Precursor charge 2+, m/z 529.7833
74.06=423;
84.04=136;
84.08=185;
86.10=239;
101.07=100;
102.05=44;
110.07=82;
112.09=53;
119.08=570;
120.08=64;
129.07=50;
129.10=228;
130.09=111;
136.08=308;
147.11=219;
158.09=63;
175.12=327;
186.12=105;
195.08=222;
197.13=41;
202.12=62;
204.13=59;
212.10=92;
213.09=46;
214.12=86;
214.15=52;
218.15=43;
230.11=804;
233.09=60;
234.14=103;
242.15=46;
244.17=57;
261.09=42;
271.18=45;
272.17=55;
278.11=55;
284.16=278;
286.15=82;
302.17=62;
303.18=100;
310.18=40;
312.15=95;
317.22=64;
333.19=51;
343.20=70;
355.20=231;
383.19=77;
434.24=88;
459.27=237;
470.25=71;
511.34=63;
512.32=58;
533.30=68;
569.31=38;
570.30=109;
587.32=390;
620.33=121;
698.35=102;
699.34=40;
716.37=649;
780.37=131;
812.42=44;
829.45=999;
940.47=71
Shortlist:
1. TQIEQGVQR (high)
Modifications: none; Molecular formula: C43H75N15O16; Calculated monoisotopic mass: 1057.5516 Da; Error: +0.4 ppm; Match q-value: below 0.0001; Source protein: Tetraspanin (MEDL_15272, A0A8S3R0P9); Position in protein: 167-175; Taxon: Mytilus edulis; Observed mass: 1057.552 Da; Order not fixed by the main ion series: T1-Q2, G6-V7
Assignments:
- 74.06: a1
- 84.04: imm(E-H2O)
- 86.10: imm(L/I)
- 101.07: imm(Q)
- 102.05: imm(E)
- 112.09: imm(R-NH3)
- 158.09: y1-NH3
- 175.12: y1
- 202.12: a2
- 212.10: b2-H2O
- 213.09: b2-NH3
- 214.15: int QI-CO
- 230.11: b2
- 242.15: int QI
- 286.15: y2-NH3
- 303.18: y2
- 343.20: b3
- 459.27: y4
- 470.25: y8-H2O^2
- 570.30: y5-NH3
- 587.32: y5
- 698.35: y6-H2O
- 699.34: y6-NH3
- 716.37: y6
- 812.42: y7-NH3
- 829.45: y7
- 940.47: y8-NH3

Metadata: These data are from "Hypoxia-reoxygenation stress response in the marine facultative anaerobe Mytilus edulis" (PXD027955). The origin of the sample is Mytilus edulis. Sample details: material: digestive gland mitochondria; extract: phosphoprotein enrichment; treatment: normoxic control. Protease used: trypsin. Measurements were performed with Q Exactive as the instrument.